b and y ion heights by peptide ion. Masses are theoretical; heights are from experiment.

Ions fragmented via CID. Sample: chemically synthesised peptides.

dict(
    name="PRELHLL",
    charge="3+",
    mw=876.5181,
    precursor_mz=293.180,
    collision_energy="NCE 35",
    mzs=[127.584, 132.102, 192.106, 245.186, 254.161, 317.177, 373.719, 382.245, 383.204, 390.740, 496.288, 633.347],
    intensities=[2.0, 21.0, 1.0, 14.0, 4.0, 100.0, 78.0, 88.0, 42.0, 12.0, 4.0, 3.0],
    ann=["b2++", "y1", "b3++", "y2", "b2", "b5++", "b6++", "y3", "b3", "y6++", "b4", "b5"]
)

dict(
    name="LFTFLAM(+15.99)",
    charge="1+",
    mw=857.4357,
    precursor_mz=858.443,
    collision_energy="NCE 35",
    mzs=[261.160, 350.174, 362.207, 497.243, 509.276, 598.291, 622.360, 693.397, 745.359],
    intensities=[3.0, 20.0, 12.0, 16.0, 18.0, 31.0, 58.0, 100.0, 4.0],
    ann=["b2", "y3", "b3", "y4", "b4", "y5", "b5", "b6", "y6"]
)

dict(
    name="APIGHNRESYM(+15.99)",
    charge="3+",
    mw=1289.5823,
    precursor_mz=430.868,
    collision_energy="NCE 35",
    mzs=[166.053, 169.097, 329.117, 416.149, 476.262, 481.744, 505.211, 561.753, 563.275, 610.280],
    intensities=[12.5, 6.2, 4.2, 2.1, 4.2, 8.3, 16.7, 100.0, 56.3, 64.6],
    ann=["y1", "b2", "y2", "y3", "b5", "b9++", "y8++", "y9++", "b10++", "y10++"]
)

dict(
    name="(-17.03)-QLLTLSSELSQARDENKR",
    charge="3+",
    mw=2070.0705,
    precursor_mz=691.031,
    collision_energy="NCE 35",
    mzs=[338.207, 439.255, 444.736, 508.765, 546.299, 552.339, 608.823, 639.371, 661.326, 673.345, 716.861, 726.403, 760.377, 817.427, 867.442, 923.984, 968.530],
    intensities=[3.0, 12.0, 2.0, 2.0, 2.0, 9.0, 9.0, 3.0, 3.0, 14.0, 27.0, 1.0, 100.0, 50.0, 22.0, 2.0, 3.0],
    ann=["b3", "b4", "y7++", "y8++", "y4", "b5", "y10++", "b6", "y5", "y11++", "y12++", "b7", "y13++", "y6", "y15++", "y16++", "b9"]
)

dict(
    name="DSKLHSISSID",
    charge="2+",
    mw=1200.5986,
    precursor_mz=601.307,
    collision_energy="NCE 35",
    mzs=[203.066, 247.129, 379.688, 421.193, 434.730, 444.245, 478.246, 500.277, 534.788, 543.793, 581.304, 621.309, 668.336, 758.368, 781.420, 868.452, 871.452, 955.484, 999.547, 1068.568],
    intensities=[3.0, 9.0, 1.0, 14.0, 5.0, 11.0, 20.0, 21.0, 100.0, 55.0, 25.0, 3.0, 7.0, 16.0, 28.0, 11.0, 9.0, 11.0, 3.0, 4.0],
    ann=["b2", "y2", "y7++", "y4", "b8++", "b4", "b9++", "y9++", "b10++", "y10++", "b5", "y6", "b6", "y7", "b7", "b8", "y8", "b9", "y9", "b10"]
)

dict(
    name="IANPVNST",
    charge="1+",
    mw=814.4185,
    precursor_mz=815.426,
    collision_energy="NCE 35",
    mzs=[299.171, 321.140, 396.224, 495.293, 517.262, 609.336, 631.305, 696.367, 702.342],
    intensities=[2.0, 2.0, 2.0, 25.0, 100.0, 44.0, 38.0, 51.0, 1.0],
    ann=["b3", "y3", "b4", "b5", "y5", "b6", "y6", "b7", "y7"]
)

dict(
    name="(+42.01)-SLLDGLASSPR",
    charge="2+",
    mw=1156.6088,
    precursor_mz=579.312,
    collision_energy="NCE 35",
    mzs=[175.119, 243.134, 272.172, 356.218, 359.204, 446.236, 458.248, 471.245, 514.790, 517.273, 528.266, 630.357, 641.350, 687.378, 712.388, 799.420, 802.405, 886.452, 915.489],
    intensities=[3.0, 6.0, 34.0, 14.0, 100.0, 45.0, 6.0, 6.0, 7.0, 42.0, 14.0, 5.0, 36.0, 17.0, 60.0, 89.0, 28.0, 11.0, 2.0],
    ann=["y1", "b2", "y2", "b3", "y3", "y4", "y9++", "b4", "y10++", "y5", "b5", "y6", "b6", "y7", "b7", "b8", "y8", "b9", "y9"]
)

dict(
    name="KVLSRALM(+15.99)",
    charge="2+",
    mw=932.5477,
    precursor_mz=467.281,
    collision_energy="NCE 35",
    mzs=[166.053, 228.171, 279.137, 341.255, 350.174, 353.699, 384.758, 403.234, 428.287, 506.276, 584.388, 593.308, 655.425, 706.392, 768.509, 805.460],
    intensities=[8.1, 8.1, 3.5, 4.7, 2.3, 2.3, 14.0, 2.3, 2.3, 3.5, 3.5, 23.3, 3.5, 100.0, 12.8, 69.8],
    ann=["y1", "b2", "y2", "b3", "y3", "y6++", "b7++", "y7++", "b4", "y4", "b5", "y5", "b6", "y6", "b7", "y7"]
)

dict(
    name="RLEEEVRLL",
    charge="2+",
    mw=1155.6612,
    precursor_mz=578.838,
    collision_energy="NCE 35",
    mzs=[245.186, 270.192, 399.235, 401.287, 456.749, 500.355, 513.291, 528.278, 629.398, 657.320, 756.389, 758.441, 887.483, 1000.567],
    intensities=[3.1, 4.2, 16.7, 3.1, 54.2, 100.0, 9.4, 22.9, 33.3, 88.5, 15.6, 18.8, 10.4, 13.5],
    ann=["y2", "b2", "b3", "y3", "b7++", "y4", "b8++", "b4", "y5", "b5", "b6", "y6", "y7", "y8"]
)

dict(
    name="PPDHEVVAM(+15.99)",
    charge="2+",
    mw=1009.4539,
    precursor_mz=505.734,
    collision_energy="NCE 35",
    mzs=[166.053, 237.090, 310.140, 336.159, 338.158, 351.168, 387.693, 423.211, 435.227, 447.199, 457.208, 564.270, 576.241, 675.310, 701.329, 774.378, 845.415, 913.408],
    intensities=[42.0, 59.0, 2.0, 21.0, 4.0, 1.0, 11.0, 18.0, 7.0, 7.0, 2.0, 2.0, 10.0, 47.0, 1.0, 100.0, 84.0, 2.0],
    ann=["y1", "y2", "b3", "y3", "b6++", "y6++", "b7++", "b8++", "y4", "b4", "y8++", "y5", "b5", "b6", "y6", "b7", "b8", "y8"]
)

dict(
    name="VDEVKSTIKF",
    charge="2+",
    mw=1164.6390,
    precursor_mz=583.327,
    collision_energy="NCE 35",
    mzs=[166.086, 215.103, 294.181, 344.145, 362.224, 380.198, 407.265, 411.758, 436.740, 443.214, 476.279, 500.787, 508.313, 533.793, 571.309, 595.345, 658.341, 723.440, 759.388, 822.508, 872.472, 951.551, 1000.567, 1066.578],
    intensities=[2.0, 25.0, 25.0, 35.0, 1.0, 1.0, 4.0, 8.0, 3.0, 20.0, 44.0, 32.0, 15.0, 42.0, 5.0, 20.0, 15.0, 42.0, 8.0, 28.0, 100.0, 15.0, 15.0, 5.0],
    ann=["y1", "b2", "y2", "b3", "y6++", "b7++", "y3", "y7++", "b8++", "b4", "y8++", "b9++", "y4", "y9++", "b5", "y5", "b6", "y6", "b7", "y7", "b8", "y8", "b9", "y9"]
)

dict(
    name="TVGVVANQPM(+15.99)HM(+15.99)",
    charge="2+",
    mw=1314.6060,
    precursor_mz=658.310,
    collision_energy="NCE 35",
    mzs=[201.123, 258.145, 303.112, 357.213, 395.155, 430.673, 450.148, 456.282, 480.207, 527.319, 529.742, 547.200, 558.252, 575.787, 607.786, 641.362, 675.259, 769.420, 789.302, 860.339, 866.473, 959.407, 1013.508, 1115.497, 1150.567],
    intensities=[2.5, 5.0, 3.8, 8.8, 2.5, 10.0, 3.8, 10.0, 6.2, 12.5, 8.8, 56.2, 16.2, 22.5, 2.5, 100.0, 5.0, 17.5, 15.0, 27.5, 2.5, 28.8, 2.5, 10.0, 7.5],
    ann=["b2", "b3", "y2", "b4", "y6++", "y7++", "y3", "b5", "y8++", "b6", "y9++", "y4", "y10++", "b11++", "y11++", "b7", "y5", "b8", "y6", "y7", "b9", "y8", "b10", "y10", "b11"]
)

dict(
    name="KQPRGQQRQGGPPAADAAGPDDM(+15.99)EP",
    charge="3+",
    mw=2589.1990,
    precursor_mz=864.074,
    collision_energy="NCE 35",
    mzs=[392.149, 490.281, 507.176, 554.310, 611.332, 659.858, 695.395, 708.384, 719.255, 743.903, 776.277, 779.422, 823.453, 836.935, 847.314, 872.453, 907.972, 918.351, 936.483, 985.009, 1033.378, 1042.523, 1100.036, 1167.530, 1173.554, 1175.452, 1231.559, 1238.075],
    intensities=[6.8, 1.7, 3.4, 3.4, 8.5, 3.4, 3.4, 3.4, 5.1, 13.6, 20.3, 13.6, 8.5, 100.0, 6.8, 6.8, 66.1, 18.6, 32.2, 3.4, 3.4, 45.8, 50.9, 22.0, 25.4, 1.7, 5.1, 16.9],
    ann=["y3", "b8++", "y4", "b9++", "b11++", "b12++", "b6", "b13++", "y6", "b14++", "y7", "b15++", "b7", "b16++", "y8", "b17++", "b18++", "y9", "b19++", "b20++", "y10", "b21++", "b22++", "y23++", "b23++", "y12", "y24++", "b24++"]
)